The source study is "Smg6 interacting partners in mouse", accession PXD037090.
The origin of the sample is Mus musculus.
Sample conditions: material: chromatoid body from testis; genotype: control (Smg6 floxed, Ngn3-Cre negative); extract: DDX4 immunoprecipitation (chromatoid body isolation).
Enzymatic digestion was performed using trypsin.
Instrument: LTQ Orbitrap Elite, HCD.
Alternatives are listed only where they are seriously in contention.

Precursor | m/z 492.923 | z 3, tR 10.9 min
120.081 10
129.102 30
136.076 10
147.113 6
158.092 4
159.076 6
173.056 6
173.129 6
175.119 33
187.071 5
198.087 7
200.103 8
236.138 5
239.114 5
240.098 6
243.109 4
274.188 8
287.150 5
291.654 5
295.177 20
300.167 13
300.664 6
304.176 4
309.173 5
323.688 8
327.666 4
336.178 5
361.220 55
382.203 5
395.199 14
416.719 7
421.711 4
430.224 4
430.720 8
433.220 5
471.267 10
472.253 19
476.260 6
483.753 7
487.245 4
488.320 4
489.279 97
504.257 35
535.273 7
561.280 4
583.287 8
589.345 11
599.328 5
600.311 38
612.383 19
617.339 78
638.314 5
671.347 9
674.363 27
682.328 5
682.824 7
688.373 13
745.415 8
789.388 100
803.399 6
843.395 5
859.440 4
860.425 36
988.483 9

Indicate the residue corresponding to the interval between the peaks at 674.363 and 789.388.
The match is aspartate (D): gap 115.025, residue mass 115.027.

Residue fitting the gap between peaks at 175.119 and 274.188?
The spacing of 99.069 matches valine (V), whose residue mass is 99.068.

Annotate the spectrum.
789.388 = b7, 489.279 = y4, 617.339 = b5, 361.220 = y3, 600.311 = b5-17, 860.425 = b8, 504.257 = b4, 175.119 = y1, 674.363 = b6, 472.253 = y4-17, 395.199 = b7^2, 688.373 = y6, 300.167 = b5-18^2, 589.345 = a5, 471.267 = y4-18, 120.081 = imm. F, 988.483 = b9, 671.347 = y6-17, 200.103 = int AQ, 274.188 = y2, 430.720 = b8^2, 803.399 = y7, 476.260 = a4, 173.056 = int GD, 159.076 = int DA-28, 300.664 = b5-17^2, 236.138 = y4-18^2, 336.178 = y6-17^2, 287.150 = b2-17, 187.071 = int DA, 599.328 = b5-18, 309.173 = b5^2, 843.395 = b8-17, 433.220 = b3, 487.245 = prec-17^3, 158.092 = y1-17, 304.176 = b2, 421.711 = b8-18^2

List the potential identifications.
FREALGDAQQSVR
Probability: 99%

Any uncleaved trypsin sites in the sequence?
Count: 1. Location: after R2.

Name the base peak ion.
m/z 789.388 = b7; the first 7 residues (FREALGD), charge 1+.

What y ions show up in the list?
y1, y2, y3, y4, y6 and y7.

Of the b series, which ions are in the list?
b2, b3, b4, b5, b6, b7, b8 and b9.